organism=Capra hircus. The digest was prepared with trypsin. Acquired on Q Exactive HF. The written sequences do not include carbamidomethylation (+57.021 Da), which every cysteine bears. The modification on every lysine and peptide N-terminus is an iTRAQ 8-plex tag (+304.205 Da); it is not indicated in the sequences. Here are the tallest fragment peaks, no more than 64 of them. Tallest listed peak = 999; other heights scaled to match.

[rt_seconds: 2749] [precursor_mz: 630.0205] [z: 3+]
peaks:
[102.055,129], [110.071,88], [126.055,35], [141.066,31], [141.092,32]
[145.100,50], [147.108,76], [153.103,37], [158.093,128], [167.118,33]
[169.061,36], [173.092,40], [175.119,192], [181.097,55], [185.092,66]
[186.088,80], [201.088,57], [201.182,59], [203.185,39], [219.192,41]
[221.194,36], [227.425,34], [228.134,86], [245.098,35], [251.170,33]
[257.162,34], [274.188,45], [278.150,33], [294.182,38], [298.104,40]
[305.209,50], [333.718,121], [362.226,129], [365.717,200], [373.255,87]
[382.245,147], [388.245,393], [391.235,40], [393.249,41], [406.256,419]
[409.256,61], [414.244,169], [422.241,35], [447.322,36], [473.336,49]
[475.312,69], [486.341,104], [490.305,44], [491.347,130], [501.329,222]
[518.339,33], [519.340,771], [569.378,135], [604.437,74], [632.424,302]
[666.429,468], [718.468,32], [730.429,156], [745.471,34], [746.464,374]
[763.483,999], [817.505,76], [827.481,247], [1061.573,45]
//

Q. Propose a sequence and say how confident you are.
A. TLINAEDPPM(ox)IVVR
Conf.: secure

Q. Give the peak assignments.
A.
| m/z | ion |
|---|---|
| 763.48 | y7-CH4SO |
| 519.34 | b2 |
| 666.43 | y6-CH4SO |
| 406.26 | b1 |
| 746.46 | b4 |
| 632.42 | b3 |
| 827.48 | y7 |
| 501.33 | b2-H2O |
| 365.72 | y6++ |
| 175.12 | y1 |
| 414.24 | y7++ |
| 730.43 | y6 |
| 382.25 | y7-CH4SO++ |
| 569.38 | y5-CH4SO |
| 491.35 | a2 |
| 102.06 | imm. E |
| 158.09 | y1-NH3 |
| 333.72 | y6-CH4SO++ |
| 486.34 | y4 |
| 373.26 | y3 |
| 228.13 | internal-IN |
| 186.09 | internal-NA |
| 817.51 | b5 |
| 604.44 | a3 |
| 201.09 | internal-AE |
| 274.19 | y2 |
| 1061.57 | b7 |
| 173.09 | internal-AE-CO |
| 257.16 | y2-NH3 |

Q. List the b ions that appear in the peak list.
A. b1, b2, b3, b4, b5 and b7.

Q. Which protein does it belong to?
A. Ras GTPase-activating-like protein IQGAP1 (IQGAP1, A0A452E2E2), residues 857 to 870.

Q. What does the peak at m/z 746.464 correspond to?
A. mz=746.464; ion=b4; description=the first 4 residues (TLIN), charge 1+

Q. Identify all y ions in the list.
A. y1, y2, y3, y4, y6 and y7.